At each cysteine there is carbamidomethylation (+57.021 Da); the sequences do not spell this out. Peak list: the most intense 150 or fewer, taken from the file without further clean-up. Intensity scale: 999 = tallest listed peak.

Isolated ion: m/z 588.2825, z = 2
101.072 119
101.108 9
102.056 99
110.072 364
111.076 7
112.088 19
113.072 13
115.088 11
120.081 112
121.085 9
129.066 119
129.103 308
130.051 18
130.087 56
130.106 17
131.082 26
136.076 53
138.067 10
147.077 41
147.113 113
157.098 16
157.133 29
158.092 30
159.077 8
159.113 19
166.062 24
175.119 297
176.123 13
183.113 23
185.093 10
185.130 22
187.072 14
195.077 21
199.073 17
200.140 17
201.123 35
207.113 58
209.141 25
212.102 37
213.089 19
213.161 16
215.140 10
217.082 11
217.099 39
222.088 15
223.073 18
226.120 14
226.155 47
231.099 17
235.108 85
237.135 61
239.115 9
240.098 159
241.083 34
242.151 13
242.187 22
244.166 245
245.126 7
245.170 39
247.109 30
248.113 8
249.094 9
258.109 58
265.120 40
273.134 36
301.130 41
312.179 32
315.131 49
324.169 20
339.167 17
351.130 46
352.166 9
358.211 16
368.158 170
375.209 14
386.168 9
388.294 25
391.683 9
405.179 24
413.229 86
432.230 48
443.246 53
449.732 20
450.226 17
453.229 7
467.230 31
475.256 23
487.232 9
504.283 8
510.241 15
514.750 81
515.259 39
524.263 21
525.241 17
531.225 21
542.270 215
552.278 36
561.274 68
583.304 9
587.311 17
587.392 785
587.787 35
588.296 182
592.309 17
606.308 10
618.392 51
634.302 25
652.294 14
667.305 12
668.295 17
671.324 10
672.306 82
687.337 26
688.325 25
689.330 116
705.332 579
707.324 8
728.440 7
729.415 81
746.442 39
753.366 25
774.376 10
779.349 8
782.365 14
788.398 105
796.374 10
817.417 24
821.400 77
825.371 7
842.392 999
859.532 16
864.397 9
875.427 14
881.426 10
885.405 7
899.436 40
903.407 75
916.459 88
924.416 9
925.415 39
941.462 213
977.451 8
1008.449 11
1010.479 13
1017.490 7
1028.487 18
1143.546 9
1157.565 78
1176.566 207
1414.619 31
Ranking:
* FSVHYETHR (99%)
Mods: none
Monoisotopic mass: 1174.5520 Da
Precursor error: -1.3 ppm
Explained intensity: 44%
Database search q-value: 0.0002
Precursor neutral mass: 1174.550 Da
Order not shown by the fragments: none
Fragment matches:
175.12 → y1
312.18 → y2
413.23 → y3
542.27 → y4
705.33 → y5
842.39 → y6
941.46 → y7
1028.49 → y8
514.75 → y8^2+
235.11 → b2
634.30 → b5
864.40 → b7
158.09 → y1-17
524.26 → y4-18
525.24 → y4-17
825.37 → y6-17
1010.48 → y8-18
217.10 → b2-18
453.23 → b4-18
207.11 → a2
606.31 → a5
209.14 → internal-VH-28
213.09 → internal-ET-18
231.10 → internal-ET
237.14 → internal-VH
239.12 → internal-TH
273.13 → internal-HY-28
301.13 → internal-HY
324.17 → internal-SVH
368.16 → internal-ETH
487.23 → internal-SVHY
531.23 → internal-HYET
102.06 → immonium E
110.07 → immonium H
112.09 → immonium R-17
120.08 → immonium F
136.08 → immonium Y
111.08 → immonium H isotope
121.09 → immonium F isotope
176.12 → y1 isotope

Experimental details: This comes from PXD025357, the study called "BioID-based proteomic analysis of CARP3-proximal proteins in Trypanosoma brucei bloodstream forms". Source species: Trypanosoma brucei. Experimental condition: material: cells; time: bloodstream form. For digestion, trypsin was used. Spectra from Q Exactive. Fragment peaks have been charge-reduced to 1+ wherever their charge could be determined.